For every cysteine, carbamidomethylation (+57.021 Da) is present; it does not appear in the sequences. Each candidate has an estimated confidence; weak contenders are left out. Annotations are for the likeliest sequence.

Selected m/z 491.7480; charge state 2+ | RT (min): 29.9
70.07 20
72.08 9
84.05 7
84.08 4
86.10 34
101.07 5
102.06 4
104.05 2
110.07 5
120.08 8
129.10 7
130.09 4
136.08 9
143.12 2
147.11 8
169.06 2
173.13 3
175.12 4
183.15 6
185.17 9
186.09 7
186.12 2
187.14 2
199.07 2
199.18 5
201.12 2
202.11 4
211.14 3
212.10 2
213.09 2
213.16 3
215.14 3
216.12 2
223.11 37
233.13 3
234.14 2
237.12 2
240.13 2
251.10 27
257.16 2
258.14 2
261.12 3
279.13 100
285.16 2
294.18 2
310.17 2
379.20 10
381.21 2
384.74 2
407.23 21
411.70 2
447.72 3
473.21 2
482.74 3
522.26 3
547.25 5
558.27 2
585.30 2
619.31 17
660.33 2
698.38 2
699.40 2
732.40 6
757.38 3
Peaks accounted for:
y1 +K 147.11
y2 +Y 310.17
y3 +P 407.23
y5 +PD 619.31
y6 +I 732.40
b2 +SY 251.10
y1-H2O 129.10
y1-NH3 130.09
a2 223.11
parent-H2O 2+ 482.74
internal IP-CO 183.15
internal IP 211.14
internal PD 213.09
internal PY-CO 233.13
internal PY 261.12
internal PDPY 473.21
immonium P 70.07
immonium K-NH3 84.08
immonium L/I 86.10
immonium Y 136.08
Match: SYIPDPYK
Chance of being right: 99%
Molecular formula: C47H67N9O14; Matched intensity: 47%; Cleavages seen: 5 of 7; Neutral mass: 981.481 Da; Stretches of unproven order: S1-Y2, P4-D5

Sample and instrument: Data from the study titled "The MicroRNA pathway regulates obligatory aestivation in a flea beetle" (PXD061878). Species sampled: Psylliodes chrysocephalus. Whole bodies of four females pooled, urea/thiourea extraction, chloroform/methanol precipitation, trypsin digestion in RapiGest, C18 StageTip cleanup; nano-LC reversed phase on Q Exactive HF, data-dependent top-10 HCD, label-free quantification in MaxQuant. Conditions of this sample: material: whole body, adult females (pool of 4). The protease here was trypsin. Fragmentation | HCD.